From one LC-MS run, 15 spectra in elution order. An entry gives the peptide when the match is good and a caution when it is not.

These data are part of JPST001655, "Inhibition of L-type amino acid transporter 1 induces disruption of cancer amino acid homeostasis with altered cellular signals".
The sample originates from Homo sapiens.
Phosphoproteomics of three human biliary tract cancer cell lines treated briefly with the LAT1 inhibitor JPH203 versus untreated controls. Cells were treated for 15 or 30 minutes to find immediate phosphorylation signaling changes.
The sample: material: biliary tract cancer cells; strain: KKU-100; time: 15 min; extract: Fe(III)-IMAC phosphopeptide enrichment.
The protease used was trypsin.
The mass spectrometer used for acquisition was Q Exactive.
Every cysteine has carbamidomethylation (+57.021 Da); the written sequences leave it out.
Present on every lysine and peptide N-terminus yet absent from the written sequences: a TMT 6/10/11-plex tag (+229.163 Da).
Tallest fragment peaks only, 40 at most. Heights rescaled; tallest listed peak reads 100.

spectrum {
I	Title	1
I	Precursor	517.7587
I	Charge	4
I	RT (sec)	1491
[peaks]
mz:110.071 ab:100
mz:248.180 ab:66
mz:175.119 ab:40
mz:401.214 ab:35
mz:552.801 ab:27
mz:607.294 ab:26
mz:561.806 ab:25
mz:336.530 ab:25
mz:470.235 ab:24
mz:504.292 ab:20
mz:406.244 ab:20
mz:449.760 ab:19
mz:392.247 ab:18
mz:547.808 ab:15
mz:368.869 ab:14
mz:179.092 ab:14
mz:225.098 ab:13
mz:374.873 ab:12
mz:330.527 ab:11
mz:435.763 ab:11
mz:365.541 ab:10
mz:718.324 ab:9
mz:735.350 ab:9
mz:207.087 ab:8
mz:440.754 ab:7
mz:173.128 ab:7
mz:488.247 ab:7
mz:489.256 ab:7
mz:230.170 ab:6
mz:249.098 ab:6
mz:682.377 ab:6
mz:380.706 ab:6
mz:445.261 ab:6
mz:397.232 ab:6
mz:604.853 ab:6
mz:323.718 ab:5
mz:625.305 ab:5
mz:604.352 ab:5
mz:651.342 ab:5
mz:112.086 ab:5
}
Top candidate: no peptide assigned

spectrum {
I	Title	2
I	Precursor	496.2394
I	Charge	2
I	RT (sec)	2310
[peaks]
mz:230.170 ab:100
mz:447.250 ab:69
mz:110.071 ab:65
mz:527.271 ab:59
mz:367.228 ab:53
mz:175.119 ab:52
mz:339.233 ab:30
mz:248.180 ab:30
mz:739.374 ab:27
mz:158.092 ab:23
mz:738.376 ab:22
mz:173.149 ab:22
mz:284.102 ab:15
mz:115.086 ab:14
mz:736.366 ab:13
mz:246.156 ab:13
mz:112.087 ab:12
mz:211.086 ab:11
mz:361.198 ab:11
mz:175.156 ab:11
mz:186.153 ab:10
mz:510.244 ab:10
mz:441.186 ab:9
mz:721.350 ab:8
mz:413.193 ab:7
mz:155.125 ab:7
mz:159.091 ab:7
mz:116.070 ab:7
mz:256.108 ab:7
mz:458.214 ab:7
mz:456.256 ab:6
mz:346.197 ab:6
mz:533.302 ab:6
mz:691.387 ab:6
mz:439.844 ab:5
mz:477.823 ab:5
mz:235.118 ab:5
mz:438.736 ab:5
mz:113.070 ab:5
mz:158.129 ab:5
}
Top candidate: none found

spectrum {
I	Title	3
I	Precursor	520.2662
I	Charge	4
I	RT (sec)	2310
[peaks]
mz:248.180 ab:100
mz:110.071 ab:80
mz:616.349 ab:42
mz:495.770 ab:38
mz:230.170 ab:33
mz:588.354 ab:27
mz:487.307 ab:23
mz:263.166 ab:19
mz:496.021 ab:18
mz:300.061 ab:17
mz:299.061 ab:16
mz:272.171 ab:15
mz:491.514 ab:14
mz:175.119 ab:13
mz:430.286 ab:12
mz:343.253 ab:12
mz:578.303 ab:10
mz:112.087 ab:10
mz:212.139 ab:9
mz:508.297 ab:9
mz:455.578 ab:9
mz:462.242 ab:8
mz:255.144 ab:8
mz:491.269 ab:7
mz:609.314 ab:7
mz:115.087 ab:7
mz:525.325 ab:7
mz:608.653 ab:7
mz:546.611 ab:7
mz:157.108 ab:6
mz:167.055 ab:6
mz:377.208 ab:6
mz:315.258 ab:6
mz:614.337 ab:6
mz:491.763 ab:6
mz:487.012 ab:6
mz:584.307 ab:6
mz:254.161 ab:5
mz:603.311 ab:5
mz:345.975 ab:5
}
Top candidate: unidentified

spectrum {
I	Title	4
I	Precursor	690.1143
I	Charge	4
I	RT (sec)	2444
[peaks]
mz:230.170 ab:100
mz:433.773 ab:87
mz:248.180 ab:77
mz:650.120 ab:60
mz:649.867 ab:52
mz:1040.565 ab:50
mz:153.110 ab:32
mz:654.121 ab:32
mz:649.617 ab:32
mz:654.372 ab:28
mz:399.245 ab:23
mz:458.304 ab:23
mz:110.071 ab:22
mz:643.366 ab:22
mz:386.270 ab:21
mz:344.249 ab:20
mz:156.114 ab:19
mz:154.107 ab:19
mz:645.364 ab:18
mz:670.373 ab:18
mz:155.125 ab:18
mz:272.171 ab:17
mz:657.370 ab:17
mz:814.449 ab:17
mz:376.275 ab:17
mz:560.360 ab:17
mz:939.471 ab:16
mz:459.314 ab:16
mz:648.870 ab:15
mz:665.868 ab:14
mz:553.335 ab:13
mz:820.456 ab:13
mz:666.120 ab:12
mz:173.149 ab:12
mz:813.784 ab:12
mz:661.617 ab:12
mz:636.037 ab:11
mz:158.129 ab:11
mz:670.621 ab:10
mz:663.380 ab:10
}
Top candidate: no peptide assigned

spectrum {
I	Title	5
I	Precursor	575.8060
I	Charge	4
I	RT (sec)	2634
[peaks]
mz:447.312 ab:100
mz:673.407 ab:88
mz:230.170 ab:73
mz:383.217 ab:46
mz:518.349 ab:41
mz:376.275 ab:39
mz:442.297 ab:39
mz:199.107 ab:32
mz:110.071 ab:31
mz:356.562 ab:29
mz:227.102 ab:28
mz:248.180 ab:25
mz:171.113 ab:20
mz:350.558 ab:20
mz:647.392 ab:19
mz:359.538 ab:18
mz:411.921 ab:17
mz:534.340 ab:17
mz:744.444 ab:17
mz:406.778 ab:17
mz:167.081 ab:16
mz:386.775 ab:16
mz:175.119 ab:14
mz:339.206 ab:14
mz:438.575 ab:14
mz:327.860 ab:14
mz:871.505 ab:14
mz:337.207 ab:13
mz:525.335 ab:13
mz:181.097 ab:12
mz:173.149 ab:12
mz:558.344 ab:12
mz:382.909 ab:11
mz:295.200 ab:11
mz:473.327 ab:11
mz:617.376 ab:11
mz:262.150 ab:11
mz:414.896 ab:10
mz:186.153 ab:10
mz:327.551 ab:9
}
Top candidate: no reliable match

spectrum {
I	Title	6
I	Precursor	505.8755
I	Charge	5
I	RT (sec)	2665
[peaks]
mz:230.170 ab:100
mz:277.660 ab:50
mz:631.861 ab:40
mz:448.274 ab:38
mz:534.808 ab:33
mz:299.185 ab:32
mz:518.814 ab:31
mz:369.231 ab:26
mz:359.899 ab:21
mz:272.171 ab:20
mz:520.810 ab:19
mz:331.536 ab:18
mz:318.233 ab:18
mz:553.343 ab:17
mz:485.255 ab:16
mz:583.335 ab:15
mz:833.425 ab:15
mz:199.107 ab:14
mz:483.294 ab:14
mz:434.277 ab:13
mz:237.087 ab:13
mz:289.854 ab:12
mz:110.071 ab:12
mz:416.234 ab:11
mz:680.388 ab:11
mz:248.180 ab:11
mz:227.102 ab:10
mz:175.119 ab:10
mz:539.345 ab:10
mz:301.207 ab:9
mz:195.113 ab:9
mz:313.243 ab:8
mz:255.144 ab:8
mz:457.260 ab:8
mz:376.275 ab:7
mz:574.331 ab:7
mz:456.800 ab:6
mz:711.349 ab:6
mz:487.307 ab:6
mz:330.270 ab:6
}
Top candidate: unassigned

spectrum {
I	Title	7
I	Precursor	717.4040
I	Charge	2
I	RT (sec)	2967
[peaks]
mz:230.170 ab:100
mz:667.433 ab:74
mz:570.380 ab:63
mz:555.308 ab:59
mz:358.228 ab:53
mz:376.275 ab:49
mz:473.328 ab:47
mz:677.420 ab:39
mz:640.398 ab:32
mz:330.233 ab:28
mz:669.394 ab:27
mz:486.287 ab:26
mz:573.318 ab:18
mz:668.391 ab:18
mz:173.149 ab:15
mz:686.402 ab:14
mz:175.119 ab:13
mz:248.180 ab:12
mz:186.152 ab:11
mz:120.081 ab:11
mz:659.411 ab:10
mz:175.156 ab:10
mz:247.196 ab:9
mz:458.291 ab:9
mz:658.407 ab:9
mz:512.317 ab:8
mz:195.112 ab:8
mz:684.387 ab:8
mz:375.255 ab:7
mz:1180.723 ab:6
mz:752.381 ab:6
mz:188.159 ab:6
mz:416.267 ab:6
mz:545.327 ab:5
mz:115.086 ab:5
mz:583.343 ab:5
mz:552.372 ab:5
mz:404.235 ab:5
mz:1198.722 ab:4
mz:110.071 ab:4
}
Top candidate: no peptide assigned

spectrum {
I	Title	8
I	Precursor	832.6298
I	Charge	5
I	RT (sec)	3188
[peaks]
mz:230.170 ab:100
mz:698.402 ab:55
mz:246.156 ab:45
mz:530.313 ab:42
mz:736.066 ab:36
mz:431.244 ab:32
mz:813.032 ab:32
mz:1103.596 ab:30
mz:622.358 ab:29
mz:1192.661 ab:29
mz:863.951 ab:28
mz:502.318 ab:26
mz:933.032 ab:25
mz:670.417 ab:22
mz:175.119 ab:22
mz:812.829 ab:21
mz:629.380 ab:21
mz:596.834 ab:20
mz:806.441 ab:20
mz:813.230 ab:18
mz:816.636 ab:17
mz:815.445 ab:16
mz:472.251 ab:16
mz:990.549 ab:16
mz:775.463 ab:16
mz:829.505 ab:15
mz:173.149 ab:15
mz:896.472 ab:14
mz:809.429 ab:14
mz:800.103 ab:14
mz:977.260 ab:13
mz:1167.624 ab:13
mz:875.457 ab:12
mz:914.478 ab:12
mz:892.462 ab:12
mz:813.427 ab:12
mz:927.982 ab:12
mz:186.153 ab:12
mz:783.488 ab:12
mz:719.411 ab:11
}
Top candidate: unknown

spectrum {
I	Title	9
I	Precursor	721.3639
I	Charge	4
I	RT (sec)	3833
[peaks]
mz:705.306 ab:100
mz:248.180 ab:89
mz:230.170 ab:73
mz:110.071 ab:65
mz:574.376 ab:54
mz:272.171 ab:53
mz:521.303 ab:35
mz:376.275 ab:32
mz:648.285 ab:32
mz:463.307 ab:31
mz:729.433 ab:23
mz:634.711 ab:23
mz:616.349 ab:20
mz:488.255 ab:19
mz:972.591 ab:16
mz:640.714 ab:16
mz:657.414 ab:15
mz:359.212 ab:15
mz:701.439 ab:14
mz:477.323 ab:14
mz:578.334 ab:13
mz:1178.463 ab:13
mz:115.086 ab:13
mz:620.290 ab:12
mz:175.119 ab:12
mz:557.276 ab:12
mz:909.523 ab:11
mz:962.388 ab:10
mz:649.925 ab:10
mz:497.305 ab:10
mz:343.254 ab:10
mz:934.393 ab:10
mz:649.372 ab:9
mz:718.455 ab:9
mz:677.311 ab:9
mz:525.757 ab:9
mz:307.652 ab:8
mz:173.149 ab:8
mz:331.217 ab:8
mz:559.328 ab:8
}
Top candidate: GSLELKLFCPS[+79.9663]GMMS[+79.9663]LIGAPR (long shot)
Peak assignments: 175.12 y_1, 272.17 y_2, 616.35 b_4, 729.43 b_5, 701.44 a_5, 230.17 whole tag

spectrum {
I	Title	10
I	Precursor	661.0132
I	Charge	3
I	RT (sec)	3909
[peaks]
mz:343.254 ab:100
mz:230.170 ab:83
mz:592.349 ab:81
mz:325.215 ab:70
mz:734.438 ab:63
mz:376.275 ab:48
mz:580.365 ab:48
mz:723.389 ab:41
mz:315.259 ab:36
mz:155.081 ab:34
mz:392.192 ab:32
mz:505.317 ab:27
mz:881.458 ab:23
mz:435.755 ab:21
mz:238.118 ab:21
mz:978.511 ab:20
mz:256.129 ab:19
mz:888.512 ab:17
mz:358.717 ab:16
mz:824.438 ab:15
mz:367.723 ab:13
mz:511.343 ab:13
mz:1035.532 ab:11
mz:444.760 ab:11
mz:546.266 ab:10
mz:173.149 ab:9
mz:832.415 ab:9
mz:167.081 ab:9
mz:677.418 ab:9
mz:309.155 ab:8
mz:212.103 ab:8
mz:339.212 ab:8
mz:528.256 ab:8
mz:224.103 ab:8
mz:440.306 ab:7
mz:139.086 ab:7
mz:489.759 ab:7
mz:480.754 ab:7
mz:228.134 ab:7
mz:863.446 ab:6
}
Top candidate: no peptide assigned

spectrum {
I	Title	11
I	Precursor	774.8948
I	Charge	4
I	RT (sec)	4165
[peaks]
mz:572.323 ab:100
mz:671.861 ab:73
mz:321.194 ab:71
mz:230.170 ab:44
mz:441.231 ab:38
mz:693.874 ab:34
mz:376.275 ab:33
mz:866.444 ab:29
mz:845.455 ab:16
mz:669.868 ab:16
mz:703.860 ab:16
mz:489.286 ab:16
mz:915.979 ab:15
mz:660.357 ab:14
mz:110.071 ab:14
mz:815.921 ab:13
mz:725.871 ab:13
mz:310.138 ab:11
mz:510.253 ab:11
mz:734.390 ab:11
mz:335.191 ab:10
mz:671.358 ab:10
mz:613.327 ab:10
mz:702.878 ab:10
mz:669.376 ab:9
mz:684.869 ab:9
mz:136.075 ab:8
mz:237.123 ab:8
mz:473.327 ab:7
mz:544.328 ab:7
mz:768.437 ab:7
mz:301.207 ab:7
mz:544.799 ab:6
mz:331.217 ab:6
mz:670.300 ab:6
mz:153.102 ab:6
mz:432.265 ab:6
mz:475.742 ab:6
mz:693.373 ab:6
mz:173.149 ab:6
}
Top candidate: no peptide assigned

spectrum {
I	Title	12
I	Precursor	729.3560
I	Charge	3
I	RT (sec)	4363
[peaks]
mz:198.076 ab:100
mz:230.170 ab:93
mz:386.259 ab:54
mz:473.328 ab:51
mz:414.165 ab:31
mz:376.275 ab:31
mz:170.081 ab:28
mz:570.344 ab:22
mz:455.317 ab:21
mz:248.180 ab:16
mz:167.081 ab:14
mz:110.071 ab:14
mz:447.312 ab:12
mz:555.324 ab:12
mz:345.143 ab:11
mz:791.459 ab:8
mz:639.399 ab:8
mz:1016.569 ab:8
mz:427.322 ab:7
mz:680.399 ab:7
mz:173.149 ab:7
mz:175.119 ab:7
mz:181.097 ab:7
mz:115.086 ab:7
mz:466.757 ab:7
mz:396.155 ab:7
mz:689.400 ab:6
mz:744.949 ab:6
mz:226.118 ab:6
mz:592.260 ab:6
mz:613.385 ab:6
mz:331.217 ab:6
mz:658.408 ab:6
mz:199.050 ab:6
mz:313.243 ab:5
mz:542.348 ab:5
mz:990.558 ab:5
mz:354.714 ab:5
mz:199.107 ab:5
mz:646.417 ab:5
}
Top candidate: no peptide assigned

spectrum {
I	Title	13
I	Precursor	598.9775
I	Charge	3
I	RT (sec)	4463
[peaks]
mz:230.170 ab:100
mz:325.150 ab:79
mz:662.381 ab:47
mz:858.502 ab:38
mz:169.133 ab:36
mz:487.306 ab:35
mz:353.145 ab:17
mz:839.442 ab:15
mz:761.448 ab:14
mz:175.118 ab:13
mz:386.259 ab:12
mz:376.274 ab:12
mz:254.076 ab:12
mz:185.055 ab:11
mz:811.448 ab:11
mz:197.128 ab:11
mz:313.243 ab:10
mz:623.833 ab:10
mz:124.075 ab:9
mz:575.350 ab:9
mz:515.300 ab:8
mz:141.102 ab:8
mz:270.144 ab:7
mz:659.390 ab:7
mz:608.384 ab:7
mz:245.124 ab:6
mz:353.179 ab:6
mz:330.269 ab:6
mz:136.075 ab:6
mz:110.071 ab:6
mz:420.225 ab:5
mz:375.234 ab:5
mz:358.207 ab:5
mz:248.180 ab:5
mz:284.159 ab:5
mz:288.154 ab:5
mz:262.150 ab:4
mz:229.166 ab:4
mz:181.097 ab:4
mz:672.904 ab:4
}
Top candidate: no confident match

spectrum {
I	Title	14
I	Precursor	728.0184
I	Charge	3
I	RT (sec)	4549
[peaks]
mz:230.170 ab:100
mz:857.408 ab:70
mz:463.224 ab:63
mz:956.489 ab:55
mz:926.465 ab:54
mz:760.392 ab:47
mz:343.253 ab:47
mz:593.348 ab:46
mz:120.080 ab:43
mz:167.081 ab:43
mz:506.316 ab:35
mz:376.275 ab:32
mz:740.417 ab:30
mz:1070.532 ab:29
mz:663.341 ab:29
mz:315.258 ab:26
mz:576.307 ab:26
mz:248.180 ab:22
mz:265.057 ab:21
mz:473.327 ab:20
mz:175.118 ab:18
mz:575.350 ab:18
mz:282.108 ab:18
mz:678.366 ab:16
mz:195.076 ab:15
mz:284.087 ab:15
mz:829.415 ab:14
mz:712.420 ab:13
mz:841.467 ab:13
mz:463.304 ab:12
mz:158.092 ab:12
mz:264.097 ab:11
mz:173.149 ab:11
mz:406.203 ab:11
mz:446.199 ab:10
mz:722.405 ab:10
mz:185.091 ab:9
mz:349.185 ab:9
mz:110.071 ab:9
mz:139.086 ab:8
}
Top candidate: no reliable match

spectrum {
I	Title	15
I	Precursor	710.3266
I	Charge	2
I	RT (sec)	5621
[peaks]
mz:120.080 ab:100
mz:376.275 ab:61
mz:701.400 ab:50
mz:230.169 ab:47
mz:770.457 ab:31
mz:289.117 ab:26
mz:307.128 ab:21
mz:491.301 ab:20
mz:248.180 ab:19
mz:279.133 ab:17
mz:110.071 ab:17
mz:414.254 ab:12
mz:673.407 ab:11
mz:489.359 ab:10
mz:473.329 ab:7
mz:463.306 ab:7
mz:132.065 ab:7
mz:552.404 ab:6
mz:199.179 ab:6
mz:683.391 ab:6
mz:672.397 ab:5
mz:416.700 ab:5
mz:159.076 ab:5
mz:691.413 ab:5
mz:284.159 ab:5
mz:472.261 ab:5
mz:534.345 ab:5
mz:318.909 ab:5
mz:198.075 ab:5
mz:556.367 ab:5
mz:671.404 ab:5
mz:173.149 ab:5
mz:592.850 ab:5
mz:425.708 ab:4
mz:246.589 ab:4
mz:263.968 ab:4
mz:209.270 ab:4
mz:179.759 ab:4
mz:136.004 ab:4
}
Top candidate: no confident match